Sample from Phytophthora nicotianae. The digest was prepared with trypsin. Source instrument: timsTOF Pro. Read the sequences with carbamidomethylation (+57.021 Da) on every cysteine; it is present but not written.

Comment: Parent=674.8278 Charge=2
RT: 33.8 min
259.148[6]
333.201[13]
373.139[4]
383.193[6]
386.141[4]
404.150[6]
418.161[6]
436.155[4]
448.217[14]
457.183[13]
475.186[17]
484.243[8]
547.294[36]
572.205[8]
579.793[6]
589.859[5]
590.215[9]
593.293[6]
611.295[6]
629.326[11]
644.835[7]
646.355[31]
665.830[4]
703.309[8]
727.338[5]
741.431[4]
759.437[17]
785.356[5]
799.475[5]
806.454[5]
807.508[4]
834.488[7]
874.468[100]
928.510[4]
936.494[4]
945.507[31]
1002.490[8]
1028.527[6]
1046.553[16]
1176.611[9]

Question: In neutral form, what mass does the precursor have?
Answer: By the relation M = (m/z − 1.00728) × 2, M is 1347.641 Da.

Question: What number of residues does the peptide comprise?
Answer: 12 residues in total.

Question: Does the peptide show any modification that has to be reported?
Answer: Yes, the peptide is modified: acetylation on the N-terminus.

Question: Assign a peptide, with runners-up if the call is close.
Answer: [Acetyl]-METADLVVDGTR
Est. probability: 0.99
Could also be: none close

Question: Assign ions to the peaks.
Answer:
b_3-H2O	386.141
b_3	404.150
y_4	448.217
b_4	475.186
b_5-H2O	572.205
y_11-NH3++	579.793
b_5	590.215
y_6-NH3	629.326
y_6	646.355
y_7-H2O	741.431
y_7	759.437
y_8	874.468
y_9	945.507
y_10	1046.553

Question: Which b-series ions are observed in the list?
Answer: b3, b4 and b5.